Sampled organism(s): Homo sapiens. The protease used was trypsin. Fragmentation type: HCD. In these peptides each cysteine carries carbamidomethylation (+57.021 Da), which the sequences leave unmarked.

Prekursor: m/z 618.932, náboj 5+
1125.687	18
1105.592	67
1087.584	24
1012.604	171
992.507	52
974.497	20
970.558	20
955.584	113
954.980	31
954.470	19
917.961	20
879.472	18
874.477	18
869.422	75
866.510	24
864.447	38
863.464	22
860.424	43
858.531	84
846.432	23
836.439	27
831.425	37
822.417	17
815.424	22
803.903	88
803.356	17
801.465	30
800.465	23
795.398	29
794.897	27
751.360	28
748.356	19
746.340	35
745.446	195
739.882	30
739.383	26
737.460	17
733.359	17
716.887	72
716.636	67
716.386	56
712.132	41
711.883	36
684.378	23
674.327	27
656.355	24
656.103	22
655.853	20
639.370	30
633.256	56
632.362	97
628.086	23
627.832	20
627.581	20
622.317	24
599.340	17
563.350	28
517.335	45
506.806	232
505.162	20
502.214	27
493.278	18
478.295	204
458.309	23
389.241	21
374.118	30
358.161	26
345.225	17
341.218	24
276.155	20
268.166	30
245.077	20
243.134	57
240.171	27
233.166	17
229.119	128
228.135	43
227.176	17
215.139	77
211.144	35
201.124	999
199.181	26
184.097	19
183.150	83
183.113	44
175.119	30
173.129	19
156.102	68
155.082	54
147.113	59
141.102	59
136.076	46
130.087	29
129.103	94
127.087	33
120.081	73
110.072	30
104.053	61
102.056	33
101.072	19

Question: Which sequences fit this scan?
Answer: DIEIIHEELQLKDEEMIGPIIDKLEK
Chance of being right: 99%

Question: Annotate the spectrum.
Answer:
147.113 y1
276.155 y2
389.241 y3
517.335 y4
632.362 y5
745.446 y6
858.531 y7
955.584 y8
478.295 y8²⁺
1012.604 y9
506.806 y9²⁺
1125.687 y10
563.350 y10²⁺
815.424 y14²⁺
879.472 y15²⁺
836.439 y21³⁺
229.119 b2
358.161 b3
917.961 b15²⁺
129.103 y1-H2O
130.087 y1-NH3
201.124 a2
127.087 int GP-CO
155.082 int GP
183.150 int PI-CO
199.181 int II-CO
211.144 int PI
215.139 int IE-CO
227.176 int II
243.134 int IE
245.077 int DE
268.166 int IGP
374.118 int DEE
493.278 int EIIH
502.214 int KDEE
505.162 int DEEM
101.072 imm(Q)
102.056 imm(E)
104.053 imm(M)
110.072 imm(H)

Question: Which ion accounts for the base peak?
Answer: The identity of the m/z 201.124 peak is a2: the first 2 residues (DI), charge 1+, minus CO.

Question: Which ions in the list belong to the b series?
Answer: b2, b3 and b15.

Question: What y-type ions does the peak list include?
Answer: y1, y2, y3, y4, y5, y6, y7, y8, y9, y10, y14, y15 and y21.

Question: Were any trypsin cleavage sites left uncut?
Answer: Missed cleavages: 2; C-terminal to K12 and K23.